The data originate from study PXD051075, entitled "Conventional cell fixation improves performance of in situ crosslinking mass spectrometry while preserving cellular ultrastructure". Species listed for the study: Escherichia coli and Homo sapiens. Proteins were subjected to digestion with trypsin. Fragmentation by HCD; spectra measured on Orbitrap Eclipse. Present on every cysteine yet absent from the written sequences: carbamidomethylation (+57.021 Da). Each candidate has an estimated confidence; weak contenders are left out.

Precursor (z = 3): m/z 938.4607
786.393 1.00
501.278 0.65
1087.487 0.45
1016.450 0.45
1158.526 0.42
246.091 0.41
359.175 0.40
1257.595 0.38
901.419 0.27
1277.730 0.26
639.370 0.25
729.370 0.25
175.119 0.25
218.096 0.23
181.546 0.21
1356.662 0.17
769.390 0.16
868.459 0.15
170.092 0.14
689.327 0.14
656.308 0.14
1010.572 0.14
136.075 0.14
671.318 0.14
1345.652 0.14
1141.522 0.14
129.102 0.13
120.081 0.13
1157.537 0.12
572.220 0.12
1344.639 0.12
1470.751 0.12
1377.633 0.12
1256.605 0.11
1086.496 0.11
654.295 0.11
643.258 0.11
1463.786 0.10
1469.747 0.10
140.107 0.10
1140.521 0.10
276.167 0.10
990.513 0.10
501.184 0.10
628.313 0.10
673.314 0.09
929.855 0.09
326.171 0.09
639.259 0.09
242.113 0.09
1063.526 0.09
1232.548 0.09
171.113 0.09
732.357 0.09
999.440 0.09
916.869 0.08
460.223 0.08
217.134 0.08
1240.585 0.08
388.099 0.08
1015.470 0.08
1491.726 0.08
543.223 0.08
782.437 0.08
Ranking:
#1 NMITGTAPLDGCILVVAAN(+0.98)DGPMPQTR (0.99)
Mods: deamidation on N19; Formula: C118H197N33O40S3; Calculated mass: 2812.3558 Da; Bonds covered: 16 of 26; Protein match: Elongation factor Tu, mitochondrial (TUFM, P49411); Location: 139-165; Observed mass: 2812.360 Da
Fragment annotation: {"y1": 175.119, "y2": 276.167, "y4": 501.278, "y6": 729.370, "y8": 901.419, "y9": 1016.450, "y10": 1087.487, "y11": 1158.526, "y12": 1257.595, "y13": 1356.662, "y14": 1469.747, "b2": 246.091, "b3": 359.175, "b4": 460.223, "b7": 689.327, "b8": 786.393, "b13": 1344.639, "y11-H2O": 1140.521, "b7-H2O": 671.318, "a2": 218.096, "int(VA)": 171.113, "int(PLD)": 326.171, "int(PLDGC)": 543.223, "int(PLDGCI)": 656.308, "y11-H2O isotope": 1141.522, "b13 isotope": 1345.652, "y14 isotope": 1470.751}